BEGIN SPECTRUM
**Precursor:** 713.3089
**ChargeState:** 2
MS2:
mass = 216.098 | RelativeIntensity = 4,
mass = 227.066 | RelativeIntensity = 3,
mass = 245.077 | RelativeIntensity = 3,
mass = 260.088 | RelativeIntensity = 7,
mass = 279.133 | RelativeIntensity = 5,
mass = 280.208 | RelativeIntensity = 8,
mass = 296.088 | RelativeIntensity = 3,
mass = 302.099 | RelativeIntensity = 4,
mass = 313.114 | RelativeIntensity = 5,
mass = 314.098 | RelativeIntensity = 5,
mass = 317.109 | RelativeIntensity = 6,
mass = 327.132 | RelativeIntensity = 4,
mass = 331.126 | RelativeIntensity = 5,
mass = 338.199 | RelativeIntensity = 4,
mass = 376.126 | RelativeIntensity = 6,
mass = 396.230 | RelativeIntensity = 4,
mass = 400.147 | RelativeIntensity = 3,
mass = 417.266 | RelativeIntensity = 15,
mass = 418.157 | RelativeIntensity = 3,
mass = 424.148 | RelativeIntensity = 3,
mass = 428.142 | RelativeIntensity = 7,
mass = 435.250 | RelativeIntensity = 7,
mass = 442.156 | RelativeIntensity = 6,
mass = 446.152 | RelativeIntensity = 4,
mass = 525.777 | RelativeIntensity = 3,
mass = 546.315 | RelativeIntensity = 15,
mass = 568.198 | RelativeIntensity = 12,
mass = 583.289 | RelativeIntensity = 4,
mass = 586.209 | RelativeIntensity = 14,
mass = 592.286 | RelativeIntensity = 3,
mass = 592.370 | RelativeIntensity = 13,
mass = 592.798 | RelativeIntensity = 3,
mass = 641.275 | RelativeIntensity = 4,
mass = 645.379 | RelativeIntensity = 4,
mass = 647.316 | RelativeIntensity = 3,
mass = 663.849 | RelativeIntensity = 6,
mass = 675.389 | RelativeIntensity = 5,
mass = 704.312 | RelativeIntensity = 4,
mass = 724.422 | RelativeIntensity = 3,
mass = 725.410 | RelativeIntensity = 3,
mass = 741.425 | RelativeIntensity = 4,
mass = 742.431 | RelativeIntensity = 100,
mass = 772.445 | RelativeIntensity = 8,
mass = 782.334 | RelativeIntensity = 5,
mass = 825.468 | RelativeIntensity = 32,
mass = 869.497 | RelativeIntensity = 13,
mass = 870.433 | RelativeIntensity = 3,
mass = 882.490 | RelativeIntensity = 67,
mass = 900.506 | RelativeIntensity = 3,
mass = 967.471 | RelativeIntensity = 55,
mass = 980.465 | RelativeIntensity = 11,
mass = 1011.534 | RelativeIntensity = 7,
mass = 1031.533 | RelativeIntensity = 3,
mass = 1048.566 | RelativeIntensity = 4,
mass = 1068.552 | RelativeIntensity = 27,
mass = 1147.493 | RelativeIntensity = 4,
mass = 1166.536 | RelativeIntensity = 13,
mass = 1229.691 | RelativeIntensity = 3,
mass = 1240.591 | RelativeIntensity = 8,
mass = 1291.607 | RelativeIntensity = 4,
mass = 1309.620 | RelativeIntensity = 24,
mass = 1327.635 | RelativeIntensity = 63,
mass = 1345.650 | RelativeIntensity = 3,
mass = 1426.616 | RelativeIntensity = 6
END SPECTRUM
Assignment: SGDGEGT(ph)PVEHVR(+6), high, 99%
Mods: phosphorylation on T7 and a heavy SILAC label on R13
Chemical formula: C48[13C]6H87N18O25P
Cleavages seen: 8 of 12
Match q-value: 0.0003
Protein's organism: Homo sapiens
Residues the ladder does not order: S1-D3, G6-T7, V12-R13
Fragment ions:
260.09 → b_3
280.21 → y_2
302.10 → internal DGE
317.11 → b_4
417.27 → y_3
418.16 → a_5
428.14 → b_5-H2O
446.15 → b_5
546.32 → y_4
586.21 → b_7-H3PO4
645.38 → y_5
724.42 → y_6-H2O
725.41 → y_6-NH3
742.43 → y_6
782.33 → b_9-H3PO4
825.47 → y_7-H3PO4
882.49 → y_8-H3PO4
980.47 → y_8
1011.53 → y_9-H3PO4
1068.55 → y_10-H3PO4
1147.49 → b_12-H3PO4
1166.54 → y_10

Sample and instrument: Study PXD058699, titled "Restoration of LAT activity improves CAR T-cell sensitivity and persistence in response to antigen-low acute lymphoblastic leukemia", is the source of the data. Sampled organism(s): Homo sapiens. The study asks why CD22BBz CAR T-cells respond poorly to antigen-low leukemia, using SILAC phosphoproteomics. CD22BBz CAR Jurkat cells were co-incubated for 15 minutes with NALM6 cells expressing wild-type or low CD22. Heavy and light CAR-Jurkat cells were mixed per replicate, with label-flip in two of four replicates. Proteins were proteolysed with trypsin. Mass spectrometer used: Q Exactive HF-X. The software merged each recognised isotope cluster into one peak at charge 1.